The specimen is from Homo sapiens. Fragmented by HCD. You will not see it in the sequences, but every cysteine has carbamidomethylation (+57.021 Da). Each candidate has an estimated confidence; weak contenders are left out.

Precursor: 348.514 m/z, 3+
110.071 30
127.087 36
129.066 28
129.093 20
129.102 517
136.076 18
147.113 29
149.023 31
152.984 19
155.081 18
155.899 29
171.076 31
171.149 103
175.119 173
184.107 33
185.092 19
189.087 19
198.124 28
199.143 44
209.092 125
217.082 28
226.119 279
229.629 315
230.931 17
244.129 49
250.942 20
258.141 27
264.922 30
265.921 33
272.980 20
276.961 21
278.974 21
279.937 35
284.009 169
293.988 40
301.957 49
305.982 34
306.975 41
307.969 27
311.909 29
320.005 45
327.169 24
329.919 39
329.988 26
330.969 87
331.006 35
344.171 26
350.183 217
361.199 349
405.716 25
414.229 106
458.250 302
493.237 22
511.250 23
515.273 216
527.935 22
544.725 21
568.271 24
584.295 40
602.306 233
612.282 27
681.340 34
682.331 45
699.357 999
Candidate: TDKPSGPWR - near certain, 99%
Modifications: none
Intensity explained: 60%
Protein match: Angiopoietin-related protein 2 (ANGPTL2, Q9UKU9)
Protein's organism: Homo sapiens
Order taken from the database: T1-D2
Peak annotations: 127.087 internal GP-CO | 155.081 internal GP | 175.119 y1 | 185.092 internal PS | 189.087 a2 | 217.082 b2 | 229.629 y3++ | 244.129 internal DK | 258.141 y4++ | 327.169 b3-H2O | 344.171 y2-NH3 | 350.183 y6++ | 361.199 y2 | 405.716 y7-NH3++ | 414.229 y7++ | 458.250 y3 | 511.250 b5-H2O | 515.273 y4 | 568.271 b6-H2O | 584.295 y5-H2O | 602.306 y5 | 681.340 y6-H2O | 682.331 y6-NH3 | 699.357 y6